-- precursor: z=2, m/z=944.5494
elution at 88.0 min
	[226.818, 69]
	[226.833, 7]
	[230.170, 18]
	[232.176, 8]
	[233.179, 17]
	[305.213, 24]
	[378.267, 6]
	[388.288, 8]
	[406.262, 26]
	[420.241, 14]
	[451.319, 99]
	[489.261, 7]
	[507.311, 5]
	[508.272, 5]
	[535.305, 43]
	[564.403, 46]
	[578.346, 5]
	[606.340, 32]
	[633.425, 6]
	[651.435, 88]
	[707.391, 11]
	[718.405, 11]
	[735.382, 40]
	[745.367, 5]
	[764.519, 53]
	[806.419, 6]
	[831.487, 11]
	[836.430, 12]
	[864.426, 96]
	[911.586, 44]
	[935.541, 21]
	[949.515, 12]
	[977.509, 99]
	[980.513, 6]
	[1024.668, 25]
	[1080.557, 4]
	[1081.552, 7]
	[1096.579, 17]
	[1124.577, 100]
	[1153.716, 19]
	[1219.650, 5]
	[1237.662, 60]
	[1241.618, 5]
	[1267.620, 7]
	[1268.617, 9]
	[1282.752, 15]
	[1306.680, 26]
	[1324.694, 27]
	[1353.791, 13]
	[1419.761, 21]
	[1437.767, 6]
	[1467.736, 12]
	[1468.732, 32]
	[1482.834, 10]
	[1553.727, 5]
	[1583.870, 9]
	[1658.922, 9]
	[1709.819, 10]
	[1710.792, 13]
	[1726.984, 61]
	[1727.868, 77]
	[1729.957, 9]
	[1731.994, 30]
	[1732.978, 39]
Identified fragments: 451.319: y1 +K[+304.2071], 564.403: y2 +L, 651.435: y3 +S, 764.519: y4 +L, 911.586: y5 +F, 1024.668: y6 +L, 1153.716: y7 +E, 1282.752: y8 +E, 1353.791: y9 +A, 1482.834: y10 +E, 406.262: b1 +[+304.2071]-T, 535.305: b2 +E, 606.340: b3 +A, 735.382: b4 +E, 864.426: b5 +E, 977.509: b6 +L, 1124.577: b7 +F, 1237.662: b8 +L, 1324.694: b9 +S, 1437.767: b10 +L, 633.425: y3-H2O, 1219.650: b8-H2O, 1306.680: b9-H2O, 1419.761: b10-H2O, 378.267: a1, 507.311: a2, 578.346: a3, 707.391: a4, 836.430: a5, 949.515: a6, 1096.579: a7, 935.541: p-H2O++, 305.213: cleaved tag
Peptide call: [+304.2071]-TEAEELFLSLK[+304.2071] (high)
Modifications: a TMTpro tag on the N-terminus and a TMTpro tag on K11; Calculated mass: 1887.0850 Da; Precursor error: -0.4 ppm; Backbone bonds with an ion: 10 of 10; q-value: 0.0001; Species: Bdellovibrio bacteriovorus; Observed mass: 1887.084 Da; Order not fixed by the main ion series: none

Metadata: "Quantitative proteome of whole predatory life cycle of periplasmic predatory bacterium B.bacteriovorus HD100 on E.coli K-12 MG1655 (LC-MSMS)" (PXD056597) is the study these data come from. The sample derives from Bdellovibrio bacteriovorus HD100. Recorded for this sample: strain: HD100 and K-12 MG1655; material: cell pellet; genotype: wild type; medium: Ca/HEPES buffer. Proteolysis: trypsin. Source instrument: Orbitrap Fusion Lumos.